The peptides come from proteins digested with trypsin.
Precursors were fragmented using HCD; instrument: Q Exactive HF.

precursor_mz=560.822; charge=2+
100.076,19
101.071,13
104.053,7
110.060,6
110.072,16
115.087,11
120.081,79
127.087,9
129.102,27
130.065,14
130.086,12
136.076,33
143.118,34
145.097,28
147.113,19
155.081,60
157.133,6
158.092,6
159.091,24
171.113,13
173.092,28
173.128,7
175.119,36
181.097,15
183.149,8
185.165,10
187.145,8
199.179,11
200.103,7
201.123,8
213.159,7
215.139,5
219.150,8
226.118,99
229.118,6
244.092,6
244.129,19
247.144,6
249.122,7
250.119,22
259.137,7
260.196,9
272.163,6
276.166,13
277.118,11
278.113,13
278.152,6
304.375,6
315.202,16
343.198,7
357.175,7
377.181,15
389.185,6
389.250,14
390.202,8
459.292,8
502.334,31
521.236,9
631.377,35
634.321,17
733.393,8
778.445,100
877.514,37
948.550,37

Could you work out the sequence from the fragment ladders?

With m/z 560.822 and charge 2+, the precursor has a neutral mass of 1119.629 Da.

Starting from water plus a proton (19.018), the y series reads from the C-terminus:
y1 175.119: +156.101 = R
y2 276.166: +101.047 = T
y3 389.250: +113.084 = L/I
y4 502.334: +113.084 = L/I
y5 631.377: +129.043 = E
y6 778.445: +147.068 = F
y7 877.514: +99.069 = V
y8 948.550: +71.036 = A
Interval from the last y ion to the full peptide (MH+): 172.09 = a mass that would fit A + T

b series read N-terminus first; origin at a proton (1.007):
b2 173.092: +172.085 = a mass that would fit A + T
b3 244.129: +71.037 = A
b4 343.198: +99.069 = V

These singly charged ions give only part of the sequence: <172.085>AVFELLTR. L is written for L/I.

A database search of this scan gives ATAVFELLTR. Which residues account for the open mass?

Gap 172.085 -> AT (172.085)
Total: 1119.629 Da calculated, 1119.629 Da from the precursor.

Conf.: confident
Labelled peaks:
imm(F) 120.081
internal AV-CO 143.118
a2 145.097
b2-H2O 155.081
y1-NH3 158.092
internal AV 171.113
b2 173.092
y1 175.119
internal LT-CO 187.145
internal LT 215.139
internal VF-CO 219.150
b3-H2O 226.118
b3 244.129
internal VF 247.144
internal FE-CO 249.122
y2-NH3 259.137
internal TAV 272.163
y2 276.166
internal FE 277.118
a4 315.202
b4 343.198
y3 389.250
internal FEL 390.202
y4 502.334
y5 631.377
y6 778.445
y7 877.514
y8 948.550